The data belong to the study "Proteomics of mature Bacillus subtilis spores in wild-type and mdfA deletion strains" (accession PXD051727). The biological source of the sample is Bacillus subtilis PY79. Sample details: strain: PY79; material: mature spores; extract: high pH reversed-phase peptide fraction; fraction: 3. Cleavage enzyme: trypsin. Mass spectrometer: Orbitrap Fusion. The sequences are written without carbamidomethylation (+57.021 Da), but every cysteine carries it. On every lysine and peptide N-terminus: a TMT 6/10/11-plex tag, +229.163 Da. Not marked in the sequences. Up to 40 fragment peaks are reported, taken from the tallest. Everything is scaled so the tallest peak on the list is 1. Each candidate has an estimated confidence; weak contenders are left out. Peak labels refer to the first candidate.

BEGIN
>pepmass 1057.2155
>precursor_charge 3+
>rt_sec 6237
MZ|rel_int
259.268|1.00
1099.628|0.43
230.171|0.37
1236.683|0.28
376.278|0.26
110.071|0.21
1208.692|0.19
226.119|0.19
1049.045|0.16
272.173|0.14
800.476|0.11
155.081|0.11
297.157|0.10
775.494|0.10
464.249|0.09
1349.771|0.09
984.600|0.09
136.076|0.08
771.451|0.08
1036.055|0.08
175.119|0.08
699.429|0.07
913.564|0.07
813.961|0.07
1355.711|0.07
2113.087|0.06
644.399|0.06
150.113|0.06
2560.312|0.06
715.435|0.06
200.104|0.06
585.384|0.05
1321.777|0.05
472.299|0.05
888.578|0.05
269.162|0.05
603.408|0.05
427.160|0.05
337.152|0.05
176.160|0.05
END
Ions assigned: y1 +K at 376.28 | b2 +EL at 472.30 | b3 +L at 585.38 | b4 +N at 699.43 | b5 +T at 800.48 | b6 +L at 913.56 | b7 +A at 984.60 | b8 +D at 1099.63 | b9 +H at 1236.68 | b10 +L at 1349.77 | a9 at 1208.69 | a10 at 1321.78 | immonium H at 110.07 | cleaved tag at 230.17
Suggested sequence: ELLNTLADHLLAN[Deamidated]TPADVEEAM[Oxidation]GQ[Deamidated]K (possible, 40%); ELLNTLADHLLAN[Deamidated]TPADVEEAM[Oxidation]GQK picked at isotope +1 (unlikely, 30%); ELLNTLADHLLANTPADVEEAM[Oxidation]GQ[Deamidated]K picked at isotope +1 (unlikely, 5%)
Either deamidation, or the instrument picked a heavier isotope.
Observed mass: 3168.625 Da